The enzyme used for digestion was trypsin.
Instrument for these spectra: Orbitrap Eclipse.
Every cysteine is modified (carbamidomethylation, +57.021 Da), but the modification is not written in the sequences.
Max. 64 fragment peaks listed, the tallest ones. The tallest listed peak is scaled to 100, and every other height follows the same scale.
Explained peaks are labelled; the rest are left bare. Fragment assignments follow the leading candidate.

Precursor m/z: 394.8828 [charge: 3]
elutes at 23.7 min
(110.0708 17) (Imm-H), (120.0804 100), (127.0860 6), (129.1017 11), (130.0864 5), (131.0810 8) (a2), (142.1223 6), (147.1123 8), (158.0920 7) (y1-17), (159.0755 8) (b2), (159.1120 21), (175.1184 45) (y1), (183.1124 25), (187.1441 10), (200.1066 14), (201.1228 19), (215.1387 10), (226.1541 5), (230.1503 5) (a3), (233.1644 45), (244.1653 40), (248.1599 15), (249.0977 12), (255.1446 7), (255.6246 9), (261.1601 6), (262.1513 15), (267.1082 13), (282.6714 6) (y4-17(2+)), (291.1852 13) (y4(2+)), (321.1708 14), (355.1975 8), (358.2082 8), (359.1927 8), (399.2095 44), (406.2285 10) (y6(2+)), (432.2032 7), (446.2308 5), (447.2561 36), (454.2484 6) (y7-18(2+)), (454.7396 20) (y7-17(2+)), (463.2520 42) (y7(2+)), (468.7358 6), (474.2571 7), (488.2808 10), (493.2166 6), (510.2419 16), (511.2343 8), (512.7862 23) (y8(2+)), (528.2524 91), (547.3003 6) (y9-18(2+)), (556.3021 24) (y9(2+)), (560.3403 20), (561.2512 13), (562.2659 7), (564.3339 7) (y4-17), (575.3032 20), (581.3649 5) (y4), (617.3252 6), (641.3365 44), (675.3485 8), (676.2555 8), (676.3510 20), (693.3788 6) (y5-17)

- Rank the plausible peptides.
  ASVNTEHIRR (prob. 0.99)

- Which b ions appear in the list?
  b2.

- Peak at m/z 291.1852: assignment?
  Ion: y4(2+). m/z: 291.1852. Corresponds to the last 4 residues (HIRR), charge 2+.

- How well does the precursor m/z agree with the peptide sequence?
  Theoretical m/z = 394.8828, thus error = 0.0 ppm.